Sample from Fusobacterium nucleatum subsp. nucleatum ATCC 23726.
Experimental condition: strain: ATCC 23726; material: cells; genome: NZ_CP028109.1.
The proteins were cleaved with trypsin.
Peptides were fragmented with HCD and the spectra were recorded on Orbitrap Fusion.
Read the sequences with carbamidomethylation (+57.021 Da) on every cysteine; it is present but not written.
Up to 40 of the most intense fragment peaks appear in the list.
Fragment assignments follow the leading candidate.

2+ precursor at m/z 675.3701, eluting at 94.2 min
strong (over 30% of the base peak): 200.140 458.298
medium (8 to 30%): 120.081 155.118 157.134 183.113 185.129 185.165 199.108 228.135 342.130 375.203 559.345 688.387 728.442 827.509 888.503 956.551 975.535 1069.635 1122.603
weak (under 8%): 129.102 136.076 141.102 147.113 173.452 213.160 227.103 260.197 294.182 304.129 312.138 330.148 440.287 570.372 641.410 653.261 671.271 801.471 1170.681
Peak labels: 147.113 y1 +K, 260.197 y2 +I, 458.298 y4 +PT, 559.345 y5 +T, 688.387 y6 +E, 801.471 y7 +I, 888.503 y8 +S, 975.535 y9 +S, 1122.603 y10 +F, 228.135 b2 +NI, 375.203 b3 +F, 129.102 y1-H2O, 440.287 y4-H2O, 200.140 a2, 199.108 int(TP), 120.081 F immonium
Plausible peptides:
* NIFSSIETPTIK - 99%
PTMs: none; Elemental formula: C61H100N14O20; Calculated mass: 1348.7238 Da; Error: +1.3 ppm; Bonds covered: 9 of 11; Source protein: Heptosyltransferase (HMPREF0397_0069, D5RA34); Precursor neutral mass: 1348.726 Da; Residues the ladder does not order: N1-I2, P9-T10
Further peaks fit a co-eluting peptide: ALVPEDPMTIEVSAGIRPK [z=3] - 185.129 b2, 570.372 y5, 641.410 y6, 728.442 y7, 827.509 y8, 956.551 y9, 1069.635 y10, 1170.681 y11